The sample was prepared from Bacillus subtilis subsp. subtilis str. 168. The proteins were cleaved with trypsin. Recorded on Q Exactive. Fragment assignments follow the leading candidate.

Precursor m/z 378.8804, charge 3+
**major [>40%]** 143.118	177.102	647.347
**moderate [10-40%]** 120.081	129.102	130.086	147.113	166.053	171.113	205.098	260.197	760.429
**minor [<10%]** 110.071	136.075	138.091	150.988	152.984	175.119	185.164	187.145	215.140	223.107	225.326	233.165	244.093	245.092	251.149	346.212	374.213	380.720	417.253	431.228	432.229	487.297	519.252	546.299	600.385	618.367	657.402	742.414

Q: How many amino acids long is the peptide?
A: Peptide length = 10 residues.

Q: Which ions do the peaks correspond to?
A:
mz,ion
147.113,y1 +K
417.253,y3 +NR
546.299,y4 +E
647.347,y5 +T
760.429,y6 +I
380.720,y6^2+
171.113,b2 +GL
129.102,y1-H2O
130.086,y1-NH3
742.414,y6-H2O
143.118,a2
177.102,GF-CO internal
187.145,IT-CO internal
205.098,GF internal
215.140,IT internal
244.093,EN internal
120.081,immonium F

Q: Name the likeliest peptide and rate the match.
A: GLGFITENRK
Probability correct: 99%
Other possibilities: none found